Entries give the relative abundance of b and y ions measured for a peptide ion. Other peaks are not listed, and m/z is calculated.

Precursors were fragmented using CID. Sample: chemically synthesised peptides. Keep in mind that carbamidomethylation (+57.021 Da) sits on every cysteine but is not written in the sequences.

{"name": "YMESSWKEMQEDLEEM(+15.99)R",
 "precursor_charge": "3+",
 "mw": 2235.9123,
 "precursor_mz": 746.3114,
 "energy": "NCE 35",
 "msms": [[295.111, 11, "b2"], [322.154, 3, "y2"], [424.154, 6, "b3"], [451.197, 12, "y3"], [469.200, 2, "y7++"], [511.186, 2, "b4"], [521.221, 2, "b8++"], [533.229, 4, "y8++"], [580.240, 27, "y4"], [586.741, 2, "b9++"], [598.218, 6, "b5"], [598.750, 2, "y9++"], [650.770, 9, "b10++"], [693.324, 11, "y5"], [715.292, 12, "b11++"], [727.319, 7, "y11++"], [772.805, 7, "b12++"], [784.297, 3, "b6"], [808.351, 15, "y6"], [820.358, 21, "y12++"], [829.347, 12, "b13++"], [863.874, 17, "y13++"], [893.869, 7, "b14++"], [907.390, 37, "y14++"], [912.392, 2, "b7"], [937.393, 16, "y7"], [958.390, 3, "b15++"], [971.911, 100, "y15++"], [1031.908, 2, "b16++"], [1037.432, 6, "y16++"], [1041.435, 3, "b8"], [1065.452, 4, "y8"], [1172.475, 6, "b9"], [1300.534, 1, "b10"]]}

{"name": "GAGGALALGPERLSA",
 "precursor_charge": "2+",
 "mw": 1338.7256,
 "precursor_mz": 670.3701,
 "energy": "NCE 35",
 "msms": [[243.109, 2, "b4"], [290.171, 2, "y3"], [314.146, 6, "b5"], [365.198, 2, "y7++"], [421.740, 1, "y8++"], [427.230, 12, "b6"], [446.272, 9, "y4"], [457.259, 3, "y9++"], [498.267, 20, "b7"], [513.801, 5, "y10++"], [525.788, 12, "b12++"], [549.319, 5, "y11++"], [575.315, 5, "y5"], [577.830, 8, "y12++"], [582.330, 46, "b13++"], [606.341, 16, "y13++"], [611.351, 69, "b8"], [625.846, 100, "b14++"], [641.859, 30, "y14++"], [729.389, 95, "y7"], [765.425, 4, "b10"], [842.473, 35, "y8"], [894.468, 6, "b11"], [913.510, 30, "y9"], [1026.594, 8, "y10"], [1050.569, 7, "b12"], [1154.653, 3, "y12"], [1163.653, 6, "b13"]]}

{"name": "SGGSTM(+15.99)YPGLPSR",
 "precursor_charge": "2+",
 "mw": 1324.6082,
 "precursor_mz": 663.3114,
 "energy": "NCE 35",
 "msms": [[262.151, 3, "y2"], [289.114, 2, "b4"], [359.204, 88, "y3"], [390.162, 2, "b5"], [468.734, 2, "y8++"], [472.288, 5, "y4"], [519.258, 12, "y9++"], [529.309, 8, "y5"], [537.197, 5, "b6"], [562.774, 6, "y10++"], [591.285, 8, "y11++"], [619.795, 6, "y12++"], [626.362, 100, "y6"], [700.261, 23, "b7"], [789.425, 33, "y7"], [797.313, 3, "b8"], [854.335, 5, "b9"], [936.461, 14, "y8"], [967.419, 70, "b10"], [1037.508, 7, "y9"], [1064.472, 2, "b11"], [1151.504, 2, "b12"]]}

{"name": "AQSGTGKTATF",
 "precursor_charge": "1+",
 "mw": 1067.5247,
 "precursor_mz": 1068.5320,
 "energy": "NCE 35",
 "msms": [[344.156, 1, "b4"], [439.219, 1, "y4"], [445.204, 8, "b5"], [502.226, 11, "b6"], [567.314, 18, "y5"], [624.335, 32, "y6"], [630.321, 52, "b7"], [725.383, 14, "y7"], [731.368, 85, "b8"], [782.404, 33, "y8"], [802.405, 99, "b9"], [869.436, 74, "y9"], [903.453, 100, "b10"], [997.495, 4, "y10"]]}

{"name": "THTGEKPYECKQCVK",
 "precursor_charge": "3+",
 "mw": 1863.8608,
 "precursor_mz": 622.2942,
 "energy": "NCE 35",
 "msms": [[239.114, 21, "b2"], [340.162, 3, "b3"], [406.212, 1, "y3"], [411.702, 7, "y6++"], [526.226, 2, "b5"], [534.270, 3, "y4"], [602.259, 18, "b10++"], [606.281, 7, "y9++"], [662.365, 3, "y5"], [666.306, 1, "b11++"], [670.328, 9, "y10++"], [763.361, 46, "y12++"], [813.884, 100, "y13++"], [822.396, 4, "y6"], [859.885, 6, "b14++"], [951.439, 2, "y7"], [1043.479, 2, "b9"], [1211.555, 4, "y9"]]}

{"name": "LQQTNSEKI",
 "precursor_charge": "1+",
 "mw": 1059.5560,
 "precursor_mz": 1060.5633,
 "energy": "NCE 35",
 "msms": [[370.208, 12, "b3"], [389.239, 1, "y3"], [471.256, 12, "b4"], [476.271, 16, "y4"], [585.299, 13, "b5"], [590.314, 36, "y5"], [672.331, 14, "b6"], [691.362, 51, "y6"], [801.374, 100, "b7"], [819.421, 60, "y7"], [929.469, 38, "b8"], [947.479, 82, "y8"]]}

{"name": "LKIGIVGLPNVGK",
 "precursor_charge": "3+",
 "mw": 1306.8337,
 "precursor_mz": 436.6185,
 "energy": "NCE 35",
 "msms": [[242.186, 7, "b2"], [257.653, 22, "y5++"], [312.726, 9, "b6++"], [314.195, 3, "y6++"], [341.237, 4, "b7++"], [342.706, 5, "y7++"], [355.270, 3, "b3"], [392.240, 10, "y8++"], [397.779, 30, "b8++"], [412.292, 9, "b4"], [417.246, 2, "y4"], [514.298, 100, "y5"], [525.376, 8, "b5"], [533.835, 8, "y11++"], [597.882, 3, "y12++"], [624.444, 9, "b6"], [627.382, 4, "y6"], [681.466, 14, "b7"], [684.404, 23, "y7"], [794.550, 7, "b8"]]}

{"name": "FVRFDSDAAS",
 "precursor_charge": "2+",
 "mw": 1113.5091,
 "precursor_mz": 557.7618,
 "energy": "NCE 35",
 "msms": [[177.087, 2, "y2"], [403.245, 1, "b3"], [434.693, 1, "y8++"], [450.183, 1, "y5"], [469.722, 10, "b8++"], [484.228, 3, "y9++"], [505.241, 100, "b9++"], [550.314, 3, "b4"], [665.341, 4, "b5"], [867.400, 3, "b7"], [868.380, 3, "y8"], [938.437, 11, "b8"], [1009.474, 4, "b9"]]}

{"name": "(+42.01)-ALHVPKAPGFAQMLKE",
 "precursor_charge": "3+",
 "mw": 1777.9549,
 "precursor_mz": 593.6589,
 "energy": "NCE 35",
 "msms": [[276.155, 5, "y2"], [364.198, 15, "b3"], [380.229, 2, "b7++"], [389.239, 1, "y3"], [428.756, 2, "b8++"], [457.266, 1, "b9++"], [463.266, 30, "b4"], [510.763, 27, "y9++"], [520.280, 6, "y4"], [530.801, 5, "b10++"], [546.281, 7, "y10++"], [560.319, 1, "b5"], [566.319, 100, "b11++"], [610.329, 1, "y11++"], [630.348, 8, "b12++"], [648.339, 2, "y5"], [658.855, 28, "y12++"], [688.414, 2, "b6"], [695.869, 15, "b13++"], [708.389, 14, "y13++"], [719.376, 3, "y6"], [752.411, 20, "b14++"], [759.451, 5, "b7"], [776.919, 5, "y14++"], [816.458, 6, "b15++"], [866.444, 2, "y7"], [923.466, 3, "y8"], [1020.518, 5, "y9"], [1091.555, 2, "y10"]]}

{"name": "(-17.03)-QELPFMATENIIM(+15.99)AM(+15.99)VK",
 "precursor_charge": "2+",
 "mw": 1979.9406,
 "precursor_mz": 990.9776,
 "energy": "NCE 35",
 "msms": [[354.166, 3, "b3"], [393.217, 13, "y3"], [451.219, 3, "b4"], [464.254, 17, "y4"], [598.287, 19, "b5"], [611.289, 9, "y5"], [692.338, 19, "y12++"], [724.373, 14, "y6"], [729.328, 16, "b6"], [765.872, 3, "y13++"], [800.365, 10, "b7"], [814.398, 100, "y14++"], [837.457, 3, "y7"], [870.940, 26, "y15++"], [901.412, 7, "b8"], [935.462, 11, "y16++"], [951.500, 20, "y8"], [1080.543, 6, "y9"], [1181.590, 18, "y10"], [1252.628, 18, "y11"], [1257.582, 13, "b11"], [1370.666, 6, "b12"], [1383.668, 10, "y12"], [1517.701, 9, "b13"], [1588.739, 11, "b14"], [1735.774, 3, "b15"], [1834.842, 3, "b16"]]}

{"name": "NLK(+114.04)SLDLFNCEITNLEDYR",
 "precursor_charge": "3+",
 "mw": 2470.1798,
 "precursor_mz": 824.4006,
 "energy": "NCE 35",
 "msms": [[338.182, 41, "y2"], [405.193, 2, "y6++"], [453.209, 26, "y3"], [455.717, 4, "y7++"], [470.272, 20, "b3"], [512.259, 6, "y8++"], [523.287, 2, "b8++"], [557.304, 5, "b4"], [576.780, 4, "y9++"], [580.309, 5, "b9++"], [582.252, 58, "y4"], [656.796, 14, "y10++"], [660.324, 14, "b10++"], [670.388, 15, "b5"], [695.336, 33, "y5"], [713.817, 19, "y11++"], [724.846, 18, "b11++"], [781.388, 36, "b12++"], [785.415, 16, "b6"], [787.351, 18, "y12++"], [809.379, 44, "y6"], [831.911, 2, "b13++"], [843.893, 8, "y13++"], [888.933, 10, "b14++"], [898.499, 22, "b7"], [901.407, 17, "y14++"], [910.427, 100, "y7"], [945.475, 60, "b15++"], [957.949, 6, "y15++"], [1001.465, 31, "y16++"], [1009.996, 21, "b16++"], [1023.511, 29, "y8"], [1045.568, 29, "b8"], [1067.510, 10, "b17++"], [1122.534, 19, "y17++"], [1149.041, 18, "b18++"], [1152.553, 14, "y9"], [1159.611, 11, "b9"], [1312.584, 5, "y10"], [1319.641, 4, "b10"], [1426.627, 3, "y11"], [1448.684, 5, "b11"], [1561.768, 4, "b12"]]}

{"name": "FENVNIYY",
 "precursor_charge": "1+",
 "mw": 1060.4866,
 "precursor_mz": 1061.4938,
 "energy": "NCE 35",
 "msms": [[345.145, 2, "y2"], [391.161, 7, "b3"], [490.230, 9, "b4"], [572.271, 4, "y4"], [604.273, 12, "b5"], [671.340, 3, "y5"], [717.357, 100, "b6"], [785.383, 2, "y6"], [880.420, 73, "b7"]]}